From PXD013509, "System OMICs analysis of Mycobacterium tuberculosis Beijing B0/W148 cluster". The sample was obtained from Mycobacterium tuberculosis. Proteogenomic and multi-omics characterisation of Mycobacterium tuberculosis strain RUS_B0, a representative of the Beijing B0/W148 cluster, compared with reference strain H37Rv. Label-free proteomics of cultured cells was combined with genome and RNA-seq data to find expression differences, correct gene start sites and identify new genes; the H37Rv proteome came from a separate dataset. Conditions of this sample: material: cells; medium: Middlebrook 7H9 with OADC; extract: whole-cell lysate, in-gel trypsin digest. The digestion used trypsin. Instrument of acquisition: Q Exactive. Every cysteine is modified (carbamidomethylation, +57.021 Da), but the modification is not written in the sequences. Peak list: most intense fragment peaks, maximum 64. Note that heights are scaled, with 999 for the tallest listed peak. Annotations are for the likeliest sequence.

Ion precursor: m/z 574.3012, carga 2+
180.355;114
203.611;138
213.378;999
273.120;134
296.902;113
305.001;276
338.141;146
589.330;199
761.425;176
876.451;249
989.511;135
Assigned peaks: 589.330 (y5), 761.425 (y7 +TA), 876.451 (y8 +D), 989.511 (y9 +I)
Best candidate: GTIDTATEALR
Probability correct: 90%
Mods: none
Molecular formula: C47H82N14O19
Monoisotopic mass: 1146.5881 Da
Precursor mass error: -0.2 ppm
Matched intensity: 28%